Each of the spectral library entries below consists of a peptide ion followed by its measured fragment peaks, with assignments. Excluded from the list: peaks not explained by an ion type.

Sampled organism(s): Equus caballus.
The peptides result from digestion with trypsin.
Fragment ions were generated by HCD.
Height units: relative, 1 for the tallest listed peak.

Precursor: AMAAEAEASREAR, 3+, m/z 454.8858
143.082=0.30 internal AA / 173.093=0.32 internal AE-CO / 175.090=0.90 a2 / 175.119=0.75 y1 / 201.087=0.43 internal AE /
203.085=0.44 b2 / 246.156=0.46 y2 / 272.124=0.11 internal AAE / 274.120=0.15 b3 / 445.227=0.37 y8 2+ /
509.753=0.16 y9 2+ / 545.269=0.34 y10 2+ / 580.786=1.00 y11 2+ / 672.336=0.31 y6-NH3 / 801.379=0.19 y7-NH3 /
872.420=0.18 y8-NH3
Confidence: 99%